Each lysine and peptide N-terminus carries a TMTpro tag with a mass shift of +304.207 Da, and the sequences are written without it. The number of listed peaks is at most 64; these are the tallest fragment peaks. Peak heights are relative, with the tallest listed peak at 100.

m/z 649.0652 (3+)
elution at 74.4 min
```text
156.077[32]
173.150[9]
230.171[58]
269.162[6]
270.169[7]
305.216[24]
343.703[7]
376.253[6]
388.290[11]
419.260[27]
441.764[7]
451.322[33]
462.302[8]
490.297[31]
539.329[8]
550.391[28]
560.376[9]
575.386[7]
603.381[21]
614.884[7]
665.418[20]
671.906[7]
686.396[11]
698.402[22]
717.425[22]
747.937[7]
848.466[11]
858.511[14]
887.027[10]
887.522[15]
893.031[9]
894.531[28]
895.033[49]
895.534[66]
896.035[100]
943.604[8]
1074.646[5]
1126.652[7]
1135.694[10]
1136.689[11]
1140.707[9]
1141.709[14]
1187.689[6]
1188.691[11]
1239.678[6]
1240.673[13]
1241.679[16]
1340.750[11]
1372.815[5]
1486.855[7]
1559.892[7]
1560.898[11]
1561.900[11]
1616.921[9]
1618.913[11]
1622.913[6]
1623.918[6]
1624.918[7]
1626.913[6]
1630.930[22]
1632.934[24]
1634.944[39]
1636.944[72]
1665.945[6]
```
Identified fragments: [(451.322, "y1 +K"), (550.391, "y2 +V"), (665.418, "y3 +D"), (614.884, "y5 2+ +MK"), (671.906, "y6 2+ +N"), (419.260, "b1 +N"), (490.297, "b2 +A"), (603.381, "b3 +I"), (717.425, "b4 +N"), (848.466, "b5 +M"), (698.402, "b7 2+ +KD"), (747.937, "b8 2+ +V"), (462.302, "a2"), (575.386, "a3"), (305.216, "intact tag")]
First choice: NAINMKDVK, probability 0.99
Mods: only the fixed ones
Formula: C67[13C]21H152N16[15N]6O23S
Theoretical neutral mass: 1944.1648 Da
Bonds covered: 8 of 8
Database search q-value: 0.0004
From protein: Synaptotagmin-1 (Syt1, P46096)
Taxon: Mus musculus

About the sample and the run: Material from Mus musculus was analysed. Experimental condition: run type: fraction series; material: cerebellum; fraction: 20. The digest was prepared with trypsin. Acquisition: HCD on Orbitrap Exploris 480.